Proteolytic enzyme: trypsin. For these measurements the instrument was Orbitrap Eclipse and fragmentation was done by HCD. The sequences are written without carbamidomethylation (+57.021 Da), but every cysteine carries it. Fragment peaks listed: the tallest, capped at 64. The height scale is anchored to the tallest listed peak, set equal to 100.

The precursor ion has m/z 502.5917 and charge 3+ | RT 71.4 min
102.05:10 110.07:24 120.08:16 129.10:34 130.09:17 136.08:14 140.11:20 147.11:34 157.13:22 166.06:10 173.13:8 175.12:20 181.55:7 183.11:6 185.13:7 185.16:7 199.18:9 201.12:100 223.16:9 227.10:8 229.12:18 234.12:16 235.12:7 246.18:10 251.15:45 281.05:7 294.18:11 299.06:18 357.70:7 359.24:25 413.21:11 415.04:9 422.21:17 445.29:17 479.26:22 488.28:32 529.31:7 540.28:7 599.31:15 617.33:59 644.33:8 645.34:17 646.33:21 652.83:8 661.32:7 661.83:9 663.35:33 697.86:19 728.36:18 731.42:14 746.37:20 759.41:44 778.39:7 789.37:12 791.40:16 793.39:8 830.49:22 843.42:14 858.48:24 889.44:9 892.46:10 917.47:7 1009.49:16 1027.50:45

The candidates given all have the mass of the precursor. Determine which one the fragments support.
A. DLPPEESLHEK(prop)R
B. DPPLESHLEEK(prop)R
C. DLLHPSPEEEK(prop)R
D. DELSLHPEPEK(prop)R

Pick C, DLLHPSPEEEK(prop)R.

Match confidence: 0.90
Explained peaks: 201.12 a2, 617.33 y4, 1027.50 y8, 251.15 LH internal, 663.35 b6, 488.28 y3, 359.24 y2, 110.07 imm(H), 479.26 b4, 746.37 y5, 175.12 y1, 728.36 y5-H2O, 229.12 b2, 422.21 y6++, 645.34 b6-H2O, 1009.49 y8-H2O, 599.31 y4-H2O, 843.42 y6, 413.21 y6-H2O++, 102.05 imm(E), 223.16 LH-CO internal, 889.44 b8, 227.10 PE internal, 235.12 HP internal